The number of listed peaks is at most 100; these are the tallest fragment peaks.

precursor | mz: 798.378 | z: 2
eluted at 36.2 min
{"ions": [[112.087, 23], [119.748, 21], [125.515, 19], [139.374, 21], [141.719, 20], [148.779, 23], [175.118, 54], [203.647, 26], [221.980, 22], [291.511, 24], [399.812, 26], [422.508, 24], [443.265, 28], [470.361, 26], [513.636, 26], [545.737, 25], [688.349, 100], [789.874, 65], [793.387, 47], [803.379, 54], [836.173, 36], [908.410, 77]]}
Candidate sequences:
1) RVGYTTDDWQAGAR [60%]
Observed mass: 1594.741 Da
Ion assignments:
imm R-17: 112.087
y1: 175.118
y6: 688.349
precursor-17(2+): 789.874
b7: 793.387
y7: 803.379
b8: 908.410

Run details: Sample species: Nitrospira moscoviensis. Soluble proteins: bead/sonication lysis, TCA precipitation, urea, DTT/IAM, trypsin, high pH RP fractionation (8 fractions). Membranes: French press, ultracentrifugation, DDM solubilisation, LysC/trypsin/chymotrypsin digests, Oasis HLB. Nano-LC DDA on Q Exactive Plus, duplicate injections. Sample conditions: run type: fraction series; strain: M-1; genome: NZ_CP011801.1; material: cells; medium: NOB mineral salts medium with nitrite; setting: membrane bioreactor, steady state; extract: soluble protein fraction, high pH reversed-phase fractionated; fraction: high pH fraction 3. Digestion was done with trypsin.